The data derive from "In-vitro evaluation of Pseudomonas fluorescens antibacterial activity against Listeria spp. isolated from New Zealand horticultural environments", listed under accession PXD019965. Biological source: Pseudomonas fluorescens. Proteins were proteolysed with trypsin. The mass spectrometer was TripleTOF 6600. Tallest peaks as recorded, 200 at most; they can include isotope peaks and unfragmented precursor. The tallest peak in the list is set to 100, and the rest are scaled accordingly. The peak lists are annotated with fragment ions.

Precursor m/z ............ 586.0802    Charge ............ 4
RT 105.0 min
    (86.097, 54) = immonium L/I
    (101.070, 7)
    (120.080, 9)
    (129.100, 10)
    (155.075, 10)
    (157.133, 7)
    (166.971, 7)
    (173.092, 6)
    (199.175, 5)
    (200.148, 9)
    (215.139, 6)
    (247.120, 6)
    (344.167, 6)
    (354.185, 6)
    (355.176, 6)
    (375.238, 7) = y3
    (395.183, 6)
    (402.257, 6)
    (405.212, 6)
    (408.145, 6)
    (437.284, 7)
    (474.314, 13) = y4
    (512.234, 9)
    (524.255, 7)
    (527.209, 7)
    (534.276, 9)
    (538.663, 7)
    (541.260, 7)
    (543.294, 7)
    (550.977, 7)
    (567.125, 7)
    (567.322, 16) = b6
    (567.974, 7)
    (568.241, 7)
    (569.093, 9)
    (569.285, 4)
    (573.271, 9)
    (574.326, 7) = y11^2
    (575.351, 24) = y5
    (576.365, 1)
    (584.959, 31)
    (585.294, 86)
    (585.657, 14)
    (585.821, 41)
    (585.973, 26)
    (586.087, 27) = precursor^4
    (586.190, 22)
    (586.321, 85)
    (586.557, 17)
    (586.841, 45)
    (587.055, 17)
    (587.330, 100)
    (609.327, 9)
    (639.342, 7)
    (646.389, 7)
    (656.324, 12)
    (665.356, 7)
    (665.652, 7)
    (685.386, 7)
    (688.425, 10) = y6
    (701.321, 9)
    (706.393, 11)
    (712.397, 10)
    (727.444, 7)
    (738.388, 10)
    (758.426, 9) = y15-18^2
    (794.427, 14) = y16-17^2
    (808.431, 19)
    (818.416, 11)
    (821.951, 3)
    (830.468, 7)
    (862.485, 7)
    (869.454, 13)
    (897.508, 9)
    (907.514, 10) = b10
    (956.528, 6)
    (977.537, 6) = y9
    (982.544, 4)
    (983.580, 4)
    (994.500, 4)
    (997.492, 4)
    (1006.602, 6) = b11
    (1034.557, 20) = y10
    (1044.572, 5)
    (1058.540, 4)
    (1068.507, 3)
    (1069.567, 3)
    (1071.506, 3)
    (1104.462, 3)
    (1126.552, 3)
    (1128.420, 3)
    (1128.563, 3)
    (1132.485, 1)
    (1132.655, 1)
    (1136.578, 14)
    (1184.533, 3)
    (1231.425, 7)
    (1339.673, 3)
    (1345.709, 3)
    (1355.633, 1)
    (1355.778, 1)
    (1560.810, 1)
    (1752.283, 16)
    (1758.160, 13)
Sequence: VLADPAAVAVVSTLGDSSITVSLR (probable, 90%)
PTMs: none; Elemental formula: C102H177N27O35; Matched intensity: 18%; Backbone bonds with an ion: 10 of 23; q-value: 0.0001; Order not fixed by the main ion series: V1-A6, A7-V10, S12-T13, D16-S18, S22-R24